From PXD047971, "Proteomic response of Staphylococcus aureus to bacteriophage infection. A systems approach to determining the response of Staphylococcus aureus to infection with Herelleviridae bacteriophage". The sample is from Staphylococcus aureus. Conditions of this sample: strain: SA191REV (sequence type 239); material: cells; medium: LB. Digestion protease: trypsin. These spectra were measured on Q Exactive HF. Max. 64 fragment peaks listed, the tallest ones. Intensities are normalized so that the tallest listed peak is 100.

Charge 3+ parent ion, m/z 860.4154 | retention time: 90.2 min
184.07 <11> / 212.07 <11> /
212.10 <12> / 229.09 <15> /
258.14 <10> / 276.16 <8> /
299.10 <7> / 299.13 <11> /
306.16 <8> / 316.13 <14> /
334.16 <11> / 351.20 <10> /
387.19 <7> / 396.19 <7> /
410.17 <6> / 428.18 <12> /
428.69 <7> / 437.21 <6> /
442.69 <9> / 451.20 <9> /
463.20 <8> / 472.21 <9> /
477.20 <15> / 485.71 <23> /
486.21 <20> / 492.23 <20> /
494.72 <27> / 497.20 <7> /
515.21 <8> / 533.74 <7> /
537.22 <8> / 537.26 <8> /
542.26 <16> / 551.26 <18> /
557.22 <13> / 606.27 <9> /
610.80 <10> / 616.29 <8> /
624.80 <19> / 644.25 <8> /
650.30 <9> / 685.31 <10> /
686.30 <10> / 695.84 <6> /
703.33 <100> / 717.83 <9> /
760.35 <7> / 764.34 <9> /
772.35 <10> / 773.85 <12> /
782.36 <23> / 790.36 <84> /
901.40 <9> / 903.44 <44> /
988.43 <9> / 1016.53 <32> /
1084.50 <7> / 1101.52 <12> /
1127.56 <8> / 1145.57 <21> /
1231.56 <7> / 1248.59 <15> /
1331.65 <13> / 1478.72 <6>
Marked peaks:
| m/z | ion |
|---|---|
| 276.16 | y2 +EK |
| 492.23 | y4 +SE |
| 606.27 | y5 +N |
| 703.33 | y6 +P |
| 790.36 | y7 +S |
| 903.44 | y8 +L |
| 1016.53 | y9 +L |
| 1145.57 | y10 +E |
| 1331.65 | y11 +W |
| 1478.72 | y12 +F |
| 229.09 | b2 +NN |
| 537.22 | b6 |
| 650.30 | b7 +L |
| 764.34 | b8 +N |
| 901.40 | b9 +H |
| 451.20 | b9²⁺ |
| 988.43 | b10 +S |
| 494.72 | b10²⁺ |
| 1101.52 | b11 +L |
| 551.26 | b11²⁺ |
| 1248.59 | b12 +F |
| 624.80 | b12²⁺ |
| 717.83 | b13²⁺ +W |
| 782.36 | b14²⁺ +E |
| 258.14 | y2-H2O |
| 387.19 | y3-H2O |
| 685.31 | y6-H2O |
| 686.30 | y6-NH3 |
| 772.35 | y7-H2O |
| 1127.56 | y10-H2O |
| 212.07 | b2-NH3 |
| 442.69 | b9-NH3²⁺ |
| 485.71 | b10-H2O²⁺ |
| 486.21 | b10-NH3²⁺ |
| 1084.50 | b11-NH3 |
| 542.26 | b11-H2O²⁺ |
| 1231.56 | b12-NH3 |
| 773.85 | b14-NH3²⁺ |
| 212.10 | internal PN |
| 299.13 | internal SPN |
| 306.16 | internal FW-CO |
| 316.13 | internal WE |
| 334.16 | internal FW |
| 428.18 | internal PNSE |
| 463.20 | internal FWE |
| 557.22 | internal PNSEE |
Suggested sequence: NNGGGHLNHSLFWELLSPNSEEK (99%)
PTMs: none; Theoretical neutral mass: 2578.2201 Da; Backbone bonds with an ion: 16 of 22; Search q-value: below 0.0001; Measured neutral mass: 2578.224 Da